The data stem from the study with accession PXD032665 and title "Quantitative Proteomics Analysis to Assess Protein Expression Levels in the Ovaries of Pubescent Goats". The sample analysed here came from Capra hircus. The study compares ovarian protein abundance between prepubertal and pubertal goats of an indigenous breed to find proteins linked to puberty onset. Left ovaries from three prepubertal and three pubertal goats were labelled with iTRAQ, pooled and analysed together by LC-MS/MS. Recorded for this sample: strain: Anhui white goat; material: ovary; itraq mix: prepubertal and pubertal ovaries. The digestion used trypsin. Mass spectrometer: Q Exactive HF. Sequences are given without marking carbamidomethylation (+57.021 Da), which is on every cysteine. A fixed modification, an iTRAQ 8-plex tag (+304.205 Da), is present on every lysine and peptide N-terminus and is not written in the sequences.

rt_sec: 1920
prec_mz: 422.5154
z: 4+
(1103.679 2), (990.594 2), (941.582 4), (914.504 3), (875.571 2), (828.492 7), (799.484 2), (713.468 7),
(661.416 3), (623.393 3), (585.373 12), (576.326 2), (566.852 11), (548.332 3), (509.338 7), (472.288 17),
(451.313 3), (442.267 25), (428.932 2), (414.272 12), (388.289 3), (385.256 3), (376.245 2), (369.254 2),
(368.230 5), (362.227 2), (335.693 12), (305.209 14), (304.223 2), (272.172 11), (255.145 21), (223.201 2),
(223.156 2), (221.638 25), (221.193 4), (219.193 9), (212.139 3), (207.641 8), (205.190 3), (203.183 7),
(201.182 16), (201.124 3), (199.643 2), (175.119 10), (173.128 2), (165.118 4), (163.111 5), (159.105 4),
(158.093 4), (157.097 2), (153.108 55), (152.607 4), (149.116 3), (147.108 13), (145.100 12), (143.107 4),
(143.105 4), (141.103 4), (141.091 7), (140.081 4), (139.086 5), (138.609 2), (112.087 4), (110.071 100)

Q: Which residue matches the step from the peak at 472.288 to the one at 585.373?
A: The gap comes to 113.085. The residue that fits is leucine or isoleucine (L/I), residue mass 113.084.

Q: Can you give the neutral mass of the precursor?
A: 1686.032 Da, which is the difference m/z − 1.00728 multiplied by 4.

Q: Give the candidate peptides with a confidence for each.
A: HIDKLSLPR
Probability correct: 99%

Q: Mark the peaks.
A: 110.071 [immonium H], 112.087 [immonium R-NH3], 158.093 [y1-NH3], 173.128 [internal LS-CO], 175.119 [y1], 201.124 [internal LS], 221.638 [b1++], 255.145 [y2-NH3], 272.172 [y2], 305.209 [tag ion], 335.693 [b3++], 368.230 [b4+++], 385.256 [y3], 414.272 [a1], 442.267 [b1], 472.288 [y4], 509.338 [y6++], 548.332 [internal DK], 566.852 [y7++], 585.373 [y5], 623.393 [y8++], 661.416 [internal IDK]